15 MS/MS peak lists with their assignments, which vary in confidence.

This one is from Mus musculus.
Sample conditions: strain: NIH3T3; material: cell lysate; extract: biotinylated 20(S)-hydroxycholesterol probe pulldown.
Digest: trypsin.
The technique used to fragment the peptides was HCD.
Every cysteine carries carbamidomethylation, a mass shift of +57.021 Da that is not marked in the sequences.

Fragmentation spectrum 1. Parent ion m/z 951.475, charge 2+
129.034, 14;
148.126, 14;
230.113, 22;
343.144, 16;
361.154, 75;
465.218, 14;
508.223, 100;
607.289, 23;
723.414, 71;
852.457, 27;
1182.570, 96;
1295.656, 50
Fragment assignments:
mz,ion
508.223,b(4)
1182.570,y(11)
361.154,b(3)
723.414,y(6)
1295.656,y(12)
852.457,y(7)
607.289,b(5)
230.113,b(2)
343.144,b(3)-H2O
465.218,internal-SMFV
Suggested sequence: (carb)-VSMFVLGTGDEPPPEKR
Confidence: 40%

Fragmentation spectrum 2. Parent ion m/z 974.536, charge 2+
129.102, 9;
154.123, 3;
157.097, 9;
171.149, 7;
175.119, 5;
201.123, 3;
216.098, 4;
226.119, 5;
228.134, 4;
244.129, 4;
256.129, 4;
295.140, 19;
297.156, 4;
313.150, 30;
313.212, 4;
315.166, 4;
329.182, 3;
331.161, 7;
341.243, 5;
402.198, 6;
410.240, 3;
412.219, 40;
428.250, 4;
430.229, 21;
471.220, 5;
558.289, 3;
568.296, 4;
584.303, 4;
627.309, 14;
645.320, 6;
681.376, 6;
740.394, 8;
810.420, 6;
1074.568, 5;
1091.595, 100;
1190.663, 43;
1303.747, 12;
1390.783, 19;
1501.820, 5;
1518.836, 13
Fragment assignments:
mz,ion
1091.595,y(10)
1190.663,y(11)
412.219,b(4)-H2O
313.150,b(3)-H2O
430.229,b(4)
1390.783,y(13)
627.309,b(6)-H2O
1518.836,y(14)
1303.747,y(12)
129.102,a(1)
157.097,b(1)
740.394,b(7)-H2O
331.161,b(3)
402.198,internal-SSVQ
645.320,b(6)
810.420,y(7)
681.376,y(6)
1074.568,y(10)-NH3
1501.820,y(14)-NH3
175.119,y(1)
226.119,b(2)-H2O
568.296,y(5)
297.156,internal-SVQ-H2O
216.098,internal-QS
244.129,b(2)
228.134,internal-VQ
428.250,internal-VQSI
315.166,internal-SVQ
558.289,b(5)
329.182,internal-QSI
201.123,internal-SI
Suggested sequence: (carb)-ISSVQSIVPALEIANAHR
Confidence: 90%

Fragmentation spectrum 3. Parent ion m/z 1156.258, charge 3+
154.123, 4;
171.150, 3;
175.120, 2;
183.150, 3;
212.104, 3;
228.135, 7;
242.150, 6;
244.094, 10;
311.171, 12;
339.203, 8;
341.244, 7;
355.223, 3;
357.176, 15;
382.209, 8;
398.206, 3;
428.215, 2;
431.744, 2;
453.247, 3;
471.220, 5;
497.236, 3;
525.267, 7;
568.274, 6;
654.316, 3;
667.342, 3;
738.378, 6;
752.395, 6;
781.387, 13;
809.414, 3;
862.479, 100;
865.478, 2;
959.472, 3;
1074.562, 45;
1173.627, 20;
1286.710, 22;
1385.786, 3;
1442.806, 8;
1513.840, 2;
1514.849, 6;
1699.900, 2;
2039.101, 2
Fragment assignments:
mz,ion
862.479,y(8)
1074.562,y(10)
1286.710,y(12)
1173.627,y(11)
357.176,internal-LQD
781.387,b(7)
311.171,internal-PNV
244.094,internal-QD
339.203,internal-PIQ
382.209,internal-PNVA
1442.806,y(14)
228.135,b(2)
525.267,internal-PIQGE
568.274,b(5)
242.150,internal-LQ
471.220,b(4)
1385.786,y(13)
453.247,internal-PNVAA
212.104,internal-PN
428.215,internal-IQGE
1699.900,y(17)
175.120,y(1)
1513.840,y(15)
431.744,y(8)++
Suggested sequence: (carb)-ALQDPNVAAFMVEPIQGEAGVIVPDPGYLTGVR
Confidence: 35%

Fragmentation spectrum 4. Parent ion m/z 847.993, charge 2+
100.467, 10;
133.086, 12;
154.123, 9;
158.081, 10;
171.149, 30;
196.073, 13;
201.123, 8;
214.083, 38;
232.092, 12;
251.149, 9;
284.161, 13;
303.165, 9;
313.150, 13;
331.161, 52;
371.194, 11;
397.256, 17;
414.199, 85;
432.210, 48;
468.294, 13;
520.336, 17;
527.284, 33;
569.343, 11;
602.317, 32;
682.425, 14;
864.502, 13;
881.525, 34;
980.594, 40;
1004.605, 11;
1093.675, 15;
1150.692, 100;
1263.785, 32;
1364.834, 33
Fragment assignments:
mz,ion
1150.692,y(11)
414.199,b(4)-H2O
331.161,b(3)
432.210,b(4)
980.594,y(9)
214.083,b(2)-H2O
881.525,y(8)
527.284,b(5)-H2O
1364.834,y(13)
602.317,b(6)
1263.785,y(12)
397.256,y(3)
1093.675,y(10)
682.425,y(6)
864.502,y(8)-NH3
313.150,b(3)-H2O
468.294,y(4)
232.092,b(2)
569.343,y(5)
251.149,internal-HL
303.165,a(3)
201.123,internal-TV
Suggested sequence: (carb)-STVTIGLVQALTAHLK
Confidence: 90%

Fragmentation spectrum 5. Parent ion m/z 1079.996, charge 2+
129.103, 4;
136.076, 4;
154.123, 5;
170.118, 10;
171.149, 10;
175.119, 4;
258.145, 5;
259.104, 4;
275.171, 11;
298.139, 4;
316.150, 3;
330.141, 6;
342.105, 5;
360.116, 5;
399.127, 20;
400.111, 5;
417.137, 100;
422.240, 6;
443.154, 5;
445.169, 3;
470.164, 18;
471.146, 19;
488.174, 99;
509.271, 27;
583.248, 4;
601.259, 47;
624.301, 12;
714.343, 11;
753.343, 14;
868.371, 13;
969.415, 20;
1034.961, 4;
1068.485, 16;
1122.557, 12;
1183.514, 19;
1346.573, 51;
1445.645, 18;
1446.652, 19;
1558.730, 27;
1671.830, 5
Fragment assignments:
mz,ion
417.137,b(4)
488.174,b(5)
1346.573,y(11)
601.259,b(6)
509.271,y(4)
1558.730,y(13)
969.415,y(8)
399.127,b(4)-H2O
1446.652,y(12) 13C
1183.514,y(10)
471.146,b(5)-NH3
1445.645,y(12)
470.164,b(5)-H2O
1068.485,y(9)
753.343,y(6)
868.371,y(7)
624.301,y(5)
714.343,b(7)
275.171,y(2)
422.240,y(3)
330.141,internal-SNGA
342.105,b(3)-H2O
360.116,b(3)
258.145,y(2)-NH3
400.111,b(4)-NH3
259.104,internal-SNG
298.139,internal-DVT-H2O
583.248,b(6)-H2O
129.103,y(1)-H2O
136.076,immonium Y
316.150,internal-DVT
Suggested sequence: (carb)-DSNGAILVYDVTDEDSFQK
Confidence: 70%

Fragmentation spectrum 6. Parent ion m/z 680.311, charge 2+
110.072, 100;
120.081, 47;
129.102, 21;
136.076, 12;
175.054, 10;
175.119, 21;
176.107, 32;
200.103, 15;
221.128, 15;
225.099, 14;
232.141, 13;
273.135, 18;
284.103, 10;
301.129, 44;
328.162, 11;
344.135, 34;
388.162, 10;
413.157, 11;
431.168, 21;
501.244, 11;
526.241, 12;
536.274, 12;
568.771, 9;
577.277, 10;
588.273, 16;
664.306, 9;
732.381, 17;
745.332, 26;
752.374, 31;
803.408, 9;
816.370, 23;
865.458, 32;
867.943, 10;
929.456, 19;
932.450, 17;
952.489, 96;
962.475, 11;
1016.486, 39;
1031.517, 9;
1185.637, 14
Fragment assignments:
mz,ion
110.072,immonium H
952.489,y(8)-CH4SO
1016.486,y(8)
344.135,b(2)
865.458,y(7)-CH4SO
752.374,y(6)-CH4SO
745.332,y(5)
816.370,y(6)
431.168,b(3)
175.119,y(1)
929.456,y(7)
526.241,b(4)-H2O
136.076,immonium Y
501.244,y(3)
413.157,b(3)-H2O
577.277,y(9)++
Suggested sequence: (carb)-YHSLAPM(ox)YYR
Confidence: 90%

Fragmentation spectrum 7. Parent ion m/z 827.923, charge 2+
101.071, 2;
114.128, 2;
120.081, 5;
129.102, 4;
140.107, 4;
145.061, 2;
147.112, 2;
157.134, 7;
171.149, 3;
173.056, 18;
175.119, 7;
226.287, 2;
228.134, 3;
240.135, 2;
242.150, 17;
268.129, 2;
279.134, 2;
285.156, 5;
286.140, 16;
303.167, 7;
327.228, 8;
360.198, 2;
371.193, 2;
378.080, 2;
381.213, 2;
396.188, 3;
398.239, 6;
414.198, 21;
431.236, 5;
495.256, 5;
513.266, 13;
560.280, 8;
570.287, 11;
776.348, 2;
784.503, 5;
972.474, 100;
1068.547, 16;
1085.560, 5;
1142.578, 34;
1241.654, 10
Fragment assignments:
mz,ion
972.474,y(9)
1142.578,y(11)
414.198,b(3)
173.056,b(1)
242.150,internal-LQ
286.140,b(2)
513.266,b(4)
570.287,b(5)
1241.654,y(12)
560.280,y(5)
175.119,y(1)
398.239,internal-LQVG
285.156,internal-QVG
1085.560,y(10)
431.236,y(4)
495.256,b(4)-H2O
228.134,internal-QV
396.188,b(3)-H2O
776.348,y(7)
101.071,immonium Q
145.061,a(1)
268.129,b(2)-H2O
360.198,y(3)
Suggested sequence: (carb)-ELQVGIPVTDEAGQR
Confidence: 90%

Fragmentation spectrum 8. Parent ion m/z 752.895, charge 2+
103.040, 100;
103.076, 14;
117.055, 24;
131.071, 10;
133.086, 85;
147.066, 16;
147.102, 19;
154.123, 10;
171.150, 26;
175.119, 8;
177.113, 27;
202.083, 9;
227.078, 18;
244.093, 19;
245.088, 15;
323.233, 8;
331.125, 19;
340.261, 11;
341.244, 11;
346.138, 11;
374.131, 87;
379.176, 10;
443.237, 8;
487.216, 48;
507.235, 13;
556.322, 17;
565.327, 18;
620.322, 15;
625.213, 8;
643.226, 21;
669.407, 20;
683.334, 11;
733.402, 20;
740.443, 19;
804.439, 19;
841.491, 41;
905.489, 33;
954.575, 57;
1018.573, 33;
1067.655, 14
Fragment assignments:
mz,ion
374.131,b(3)
954.575,y(9)-CH4SO
487.216,b(4)
841.491,y(8)-CH4SO
1018.573,y(9)
905.489,y(8)
733.402,y(6)
669.407,y(6)-CH4SO
804.439,y(7)
740.443,y(7)-CH4SO
227.078,b(2)-H2O
556.322,y(5)-CH4SO
620.322,y(5)
245.088,b(2)
1067.655,y(10)-CH4SO
507.235,y(4)
683.334,b(6)-H2O
346.138,a(3)
379.176,y(3)
443.237,y(4)-CH4SO
175.119,y(1)
Suggested sequence: (carb)-SNEILTAIIQGM(ox)R
Confidence: 90%

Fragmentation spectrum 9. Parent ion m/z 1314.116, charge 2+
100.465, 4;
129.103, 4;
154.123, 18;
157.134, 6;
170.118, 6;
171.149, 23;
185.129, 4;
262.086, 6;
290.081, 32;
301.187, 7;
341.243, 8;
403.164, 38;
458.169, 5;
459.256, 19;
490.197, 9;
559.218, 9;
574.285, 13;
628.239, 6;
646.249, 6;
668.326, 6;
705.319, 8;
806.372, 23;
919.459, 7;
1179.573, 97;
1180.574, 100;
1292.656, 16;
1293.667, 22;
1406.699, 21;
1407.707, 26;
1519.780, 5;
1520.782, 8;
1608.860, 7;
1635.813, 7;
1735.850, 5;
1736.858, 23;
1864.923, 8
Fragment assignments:
mz,ion
1180.574,y(11) 13C
1179.573,y(11)
403.164,b(3)
290.081,b(2)
806.372,y(8)
1736.858,y(16)
1293.667,y(12) 13C
459.256,y(5)
1292.656,y(12)
574.285,y(6)
490.197,b(4)
559.218,b(5)-H2O
1520.782,y(14)
1864.923,y(17)
705.319,y(7)
919.459,y(9)
1635.813,y(15)
301.187,y(3)
646.249,b(6)-H2O
262.086,a(2)
129.103,y(1)-H2O
Suggested sequence: CELSSSVQTDIN(deam)LPYLTMDASGPK
Confidence: 45%
Also possible: CELSSSVQ(deam)TDINLPYLTMDASGPK 35%

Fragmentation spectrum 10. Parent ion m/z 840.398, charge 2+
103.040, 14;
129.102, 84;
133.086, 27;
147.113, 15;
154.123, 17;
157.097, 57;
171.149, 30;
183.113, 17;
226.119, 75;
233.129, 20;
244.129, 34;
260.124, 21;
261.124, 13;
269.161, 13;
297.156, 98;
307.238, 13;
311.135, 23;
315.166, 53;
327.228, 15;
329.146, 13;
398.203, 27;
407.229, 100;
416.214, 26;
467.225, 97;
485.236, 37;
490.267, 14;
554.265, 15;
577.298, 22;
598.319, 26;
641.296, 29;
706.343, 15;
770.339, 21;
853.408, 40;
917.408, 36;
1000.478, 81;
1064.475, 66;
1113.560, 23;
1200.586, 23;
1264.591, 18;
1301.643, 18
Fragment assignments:
mz,ion
407.229,y(3)
297.156,b(3)-H2O
129.102,a(1)
1000.478,y(8)-CH4SO
226.119,b(2)-H2O
1064.475,y(8)
157.097,b(1)
315.166,b(3)
853.408,y(7)-CH4SO
485.236,b(5)-H2O
917.408,y(7)
244.129,b(2)
641.296,y(5)
398.203,b(4)-H2O
416.214,b(4)
598.319,b(6)-H2O
1200.586,y(10)-CH4SO
1113.560,y(9)-CH4SO
577.298,y(5)-CH4SO
770.339,y(6)
260.124,internal-SAT
233.129,internal-PY-CO
1264.591,y(10)
1301.643,y(11)-CH4SO
147.113,y(1)
554.265,y(4)
706.343,y(6)-CH4SO
490.267,y(4)-CH4SO
261.124,internal-PY
Suggested sequence: (carb)-ISATSIFFESM(ox)PYK
Confidence: 90%

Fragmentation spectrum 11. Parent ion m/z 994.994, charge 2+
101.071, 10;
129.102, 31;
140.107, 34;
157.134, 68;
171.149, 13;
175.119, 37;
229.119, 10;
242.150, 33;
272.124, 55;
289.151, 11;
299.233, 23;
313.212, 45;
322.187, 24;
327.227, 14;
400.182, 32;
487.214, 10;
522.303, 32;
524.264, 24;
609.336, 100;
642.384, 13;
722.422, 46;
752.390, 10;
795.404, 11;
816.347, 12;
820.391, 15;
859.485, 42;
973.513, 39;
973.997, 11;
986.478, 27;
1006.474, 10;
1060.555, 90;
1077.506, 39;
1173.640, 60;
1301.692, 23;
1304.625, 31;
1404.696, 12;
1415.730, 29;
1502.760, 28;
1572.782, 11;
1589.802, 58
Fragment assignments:
mz,ion
609.336,y(5)
1060.555,y(9)
1173.640,y(10)
1589.802,y(14)
272.124,b(2)
722.422,y(6)
859.485,y(7)
973.513,y(8)
175.119,y(1)
242.150,internal-LQ
522.303,y(4)
400.182,b(3)
1415.730,y(12)
1502.760,y(13)
986.478,p-NH3++
322.187,y(2)
1301.692,y(11)
816.347,b(7)
1572.782,y(14)-NH3
795.404,y(14)++
101.071,immonium Q
487.214,b(4)
Suggested sequence: (carb)-DLQSSNQLSNHISSLFR
Confidence: 80%

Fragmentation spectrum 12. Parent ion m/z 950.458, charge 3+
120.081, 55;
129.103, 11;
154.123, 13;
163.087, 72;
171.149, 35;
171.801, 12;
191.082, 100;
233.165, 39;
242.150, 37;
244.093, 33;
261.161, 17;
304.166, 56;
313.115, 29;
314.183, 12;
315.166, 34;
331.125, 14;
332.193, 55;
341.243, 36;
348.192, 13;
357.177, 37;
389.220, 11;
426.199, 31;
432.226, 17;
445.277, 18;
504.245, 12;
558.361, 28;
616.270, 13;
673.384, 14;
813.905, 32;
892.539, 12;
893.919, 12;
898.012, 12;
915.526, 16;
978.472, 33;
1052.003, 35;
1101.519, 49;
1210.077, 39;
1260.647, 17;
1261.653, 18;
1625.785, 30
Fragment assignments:
mz,ion
191.082,b(1)
163.087,a(1)
304.166,b(2)
332.193,y(3)
120.081,immonium F
233.165,internal-IF-CO
357.177,internal-IQD
242.150,internal-IQ
1052.003,y(18)++
315.166,y(3)-NH3
978.472,y(17)++
244.093,internal-QD
1625.785,y(14)
313.115,internal-QDS-H2O
558.361,y(5)
445.277,y(4)
1261.653,y(11) 13C
432.226,b(3)
261.161,internal-IF
1260.647,y(11)
915.526,y(8)
331.125,internal-QDS
673.384,y(6)
348.192,internal-SIF
616.270,b(5)-H2O
314.183,y(3)-H2O
129.103,y(1)-H2O
Suggested sequence: (carb)-FIQDSIFGLCPHMTEDNKDLIQGK
Confidence: 85%

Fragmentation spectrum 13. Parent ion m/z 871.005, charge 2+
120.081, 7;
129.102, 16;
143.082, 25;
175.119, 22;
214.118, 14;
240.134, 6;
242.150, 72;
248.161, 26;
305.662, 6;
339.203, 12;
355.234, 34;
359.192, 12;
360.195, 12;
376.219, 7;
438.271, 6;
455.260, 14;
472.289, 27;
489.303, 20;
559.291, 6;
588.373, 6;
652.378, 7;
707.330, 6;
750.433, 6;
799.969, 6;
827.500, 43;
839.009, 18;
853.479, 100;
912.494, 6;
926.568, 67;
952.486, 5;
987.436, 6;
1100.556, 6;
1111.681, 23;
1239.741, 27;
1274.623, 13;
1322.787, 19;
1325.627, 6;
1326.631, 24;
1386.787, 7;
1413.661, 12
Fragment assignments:
mz,ion
242.150,b(2)
926.568,y(9)
355.234,b(3)
1239.741,y(13)
248.161,y(2)
143.082,b(1)
1111.681,y(11)
489.303,y(4)
1322.787,y(14)-CH4SO
839.009,p-CH4SO++
129.102,y(1)-H2O
339.203,internal-PAAV
360.195,internal-VIM(ox)
359.192,y(3)-NH3
376.219,y(3)
1386.787,y(14)
438.271,b(4)-CH4SO
912.494,b(9)
559.291,b(5)
750.433,y(15)++
799.969,y(16)++
588.373,y(5)
240.134,internal-PAA
Suggested sequence: (carb)-VVIM(ox)GAGKPAAVVLQTK
Confidence: 90%

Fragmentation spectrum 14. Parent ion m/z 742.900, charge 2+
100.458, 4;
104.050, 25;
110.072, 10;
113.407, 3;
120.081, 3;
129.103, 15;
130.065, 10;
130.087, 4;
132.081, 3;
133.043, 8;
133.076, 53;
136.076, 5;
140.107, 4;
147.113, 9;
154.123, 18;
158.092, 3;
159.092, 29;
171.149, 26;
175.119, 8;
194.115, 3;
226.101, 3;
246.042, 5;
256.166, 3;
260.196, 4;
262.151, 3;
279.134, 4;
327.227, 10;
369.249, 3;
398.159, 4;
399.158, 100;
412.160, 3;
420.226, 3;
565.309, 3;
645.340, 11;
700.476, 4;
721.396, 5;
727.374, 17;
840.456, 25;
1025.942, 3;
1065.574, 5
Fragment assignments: none
Suggested sequence: not identified

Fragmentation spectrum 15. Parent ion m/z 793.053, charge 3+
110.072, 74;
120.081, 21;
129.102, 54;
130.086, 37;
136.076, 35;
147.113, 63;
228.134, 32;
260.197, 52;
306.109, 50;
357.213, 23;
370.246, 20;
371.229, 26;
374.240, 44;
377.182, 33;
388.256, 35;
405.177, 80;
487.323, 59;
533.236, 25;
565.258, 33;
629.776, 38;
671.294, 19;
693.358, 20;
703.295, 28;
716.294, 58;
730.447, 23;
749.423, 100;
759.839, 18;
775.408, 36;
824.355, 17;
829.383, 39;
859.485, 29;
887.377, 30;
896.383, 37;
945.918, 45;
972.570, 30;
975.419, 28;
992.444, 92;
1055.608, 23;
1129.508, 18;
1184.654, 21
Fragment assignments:
mz,ion
992.444,b(8)
110.072,immonium H
147.113,y(1)
487.323,y(4)
716.294,b(6)
129.102,y(1)-H2O
260.197,y(2)
945.918,b(16)++
374.240,y(3)
829.383,b(7)
629.776,b(10)++
896.383,b(15)++
130.086,y(1)-NH3
136.076,immonium Y
565.258,b(9)++
228.134,internal-IN
887.377,b(15)-H2O++
972.570,y(9)
859.485,y(8)
703.295,b(11)++
975.419,b(8)-NH3
1055.608,y(10)-CH4SO
357.213,y(3)-NH3
730.447,y(7)
1184.654,y(11)-CH4SO
693.358,y(12)++
1129.508,b(9)
759.839,b(12)++
824.355,b(13)++
Suggested sequence: (carb)-TREGNDLYHEM(ox)IESGVINLK
Confidence: 65%